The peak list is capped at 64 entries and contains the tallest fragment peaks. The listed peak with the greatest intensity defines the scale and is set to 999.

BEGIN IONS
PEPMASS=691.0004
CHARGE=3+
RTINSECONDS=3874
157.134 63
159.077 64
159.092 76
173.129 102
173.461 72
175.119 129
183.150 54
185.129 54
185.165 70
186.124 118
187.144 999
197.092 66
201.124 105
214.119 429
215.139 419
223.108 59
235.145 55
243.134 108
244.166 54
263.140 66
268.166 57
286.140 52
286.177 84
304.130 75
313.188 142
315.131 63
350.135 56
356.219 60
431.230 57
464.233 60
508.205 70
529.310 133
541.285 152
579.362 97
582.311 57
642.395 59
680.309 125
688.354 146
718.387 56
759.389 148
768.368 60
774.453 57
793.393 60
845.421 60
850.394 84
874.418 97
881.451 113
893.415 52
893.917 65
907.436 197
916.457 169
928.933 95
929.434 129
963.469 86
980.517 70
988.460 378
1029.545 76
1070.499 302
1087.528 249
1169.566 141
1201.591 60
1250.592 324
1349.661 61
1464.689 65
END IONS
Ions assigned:
y1 +R 175.119
y5 541.285
y6 +F 688.354
y7 +A 759.389
y8 +D 874.418
y9 +N 988.460
y10 +V 1087.528
y11 +Y 1250.592
y12 +V 1349.661
y13 +D 1464.689
y14(2+) +A 768.368
y16(2+) +SY 893.415
y17(2+) +A 928.933
b2 +TL 215.139
b3 +A 286.177
y10-17 1070.499
b3-18 268.166
a2 187.144
int. LA-28 157.134
int. AS 159.077
int. LA 185.129
int. VN-28 186.124
int. VN 214.119
int. VY-28 235.145
int. VY 263.140
int. ADV 286.140
int. YAD 350.135
y16(2+) M+1 893.917
y17(2+) M+1 929.434
Peptide matches:
#1 TLASYADVYVNDAFGTAHR (99%)
Modified residues: none
Calculated mass: 2069.9807 Da
Precursor error: -0.6 ppm
Share of listed intensity explained: 62%
Bond coverage: 13 of 18
Order taken from the database: T1-L2, S4-Y5, G15-H18

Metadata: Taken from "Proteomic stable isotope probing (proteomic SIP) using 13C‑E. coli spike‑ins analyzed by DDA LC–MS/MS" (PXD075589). Sample conditions: organism: mouse gut microbiome with Escherichia coli spike-in; material: feces peptides spiked with E. coli peptides; treatment: 13C-labeled E. coli peptide spike-in; dose: 2 atom% 13C. Enzymatic digestion was performed using trypsin. Instrument: Orbitrap Fusion (fragmentation by HCD).